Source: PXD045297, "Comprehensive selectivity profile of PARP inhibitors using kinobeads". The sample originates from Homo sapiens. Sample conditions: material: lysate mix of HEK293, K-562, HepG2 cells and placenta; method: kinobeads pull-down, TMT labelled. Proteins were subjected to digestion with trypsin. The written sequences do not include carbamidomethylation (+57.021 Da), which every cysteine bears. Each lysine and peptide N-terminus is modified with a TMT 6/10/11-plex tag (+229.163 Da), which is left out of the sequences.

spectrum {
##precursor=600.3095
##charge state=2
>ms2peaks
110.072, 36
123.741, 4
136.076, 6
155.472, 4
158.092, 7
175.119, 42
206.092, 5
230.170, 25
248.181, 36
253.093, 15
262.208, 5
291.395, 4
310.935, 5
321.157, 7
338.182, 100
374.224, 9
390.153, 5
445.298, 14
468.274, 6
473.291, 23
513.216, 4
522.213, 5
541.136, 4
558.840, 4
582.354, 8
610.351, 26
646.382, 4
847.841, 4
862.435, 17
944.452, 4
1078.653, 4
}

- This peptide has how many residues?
  The peptide is 8 residues long.

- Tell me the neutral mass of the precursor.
  The neutral mass is 1198.604 Da, from (m/z − 1.00728) × 2.

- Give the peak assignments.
  175.12 = y(1), 338.18 = y(2), 374.22 = b(2), 473.29 = b(3), 610.35 = b(4), 862.44 = b(6), 158.09 = y(1)-NH3, 321.16 = y(2)-NH3, 445.30 = a(3), 582.35 = a(4), 253.09 = HD internal, 390.15 = HHD internal, 110.07 = immonium H, 136.08 = immonium Y, 230.17 = tag ion

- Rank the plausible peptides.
  GSVHHDYR
Probability: 95%

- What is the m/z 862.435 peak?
  Peak m/z 862.435 -> b(6): the first 6 residues (GSVHHD), charge 1+.

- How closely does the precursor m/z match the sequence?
  With a calculated m/z of 600.3096, the error comes to -0.1 ppm.

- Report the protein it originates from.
  Cholesterol side-chain cleavage enzyme, mitochondrial (CYP11A1, P05108), residues 292 to 299.

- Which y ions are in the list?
  y1 and y2.